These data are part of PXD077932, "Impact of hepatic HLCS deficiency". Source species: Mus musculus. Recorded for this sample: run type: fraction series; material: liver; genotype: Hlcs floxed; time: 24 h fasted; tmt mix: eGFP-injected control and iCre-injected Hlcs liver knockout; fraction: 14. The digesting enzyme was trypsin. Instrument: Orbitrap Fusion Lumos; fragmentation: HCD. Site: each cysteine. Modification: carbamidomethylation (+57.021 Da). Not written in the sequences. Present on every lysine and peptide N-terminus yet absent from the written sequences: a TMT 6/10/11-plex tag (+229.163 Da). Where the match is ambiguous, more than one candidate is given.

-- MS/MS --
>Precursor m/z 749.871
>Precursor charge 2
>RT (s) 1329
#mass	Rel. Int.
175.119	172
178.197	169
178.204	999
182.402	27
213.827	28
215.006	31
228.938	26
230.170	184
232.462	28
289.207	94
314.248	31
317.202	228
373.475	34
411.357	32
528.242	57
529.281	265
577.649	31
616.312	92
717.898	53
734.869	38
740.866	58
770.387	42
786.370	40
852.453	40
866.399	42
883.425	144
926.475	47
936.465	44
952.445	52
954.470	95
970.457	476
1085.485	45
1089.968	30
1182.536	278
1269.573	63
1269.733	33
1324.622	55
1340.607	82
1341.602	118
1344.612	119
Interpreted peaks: 175.119 y1, 786.370 y8, 883.425 y9, 970.457 y10, 1085.485 y11, 1182.536 y12, 317.202 b1, 529.281 b3, 616.312 b4, 770.387 b6, 954.470 b8, 1324.622 b12, 528.242 y5-NH3, 866.399 y9-NH3, 952.445 y10-H2O, 936.465 b8-H2O, 289.207 a1, 926.475 a8, 740.866 precursor-H2O^2+, 230.170 whole tag
Suggested sequence: SPDSPGPSPSADR
Confidence: very strong, 99%
Modifications: only the fixed ones
Elemental formula: C59[13C]4H100N17[15N]O24
Calculated monoisotopic mass: 1497.7262 Da
Organism: Mus musculus
Measured neutral mass: 1497.727 Da
Order not fixed by the main ion series: P7-S8, P9-D12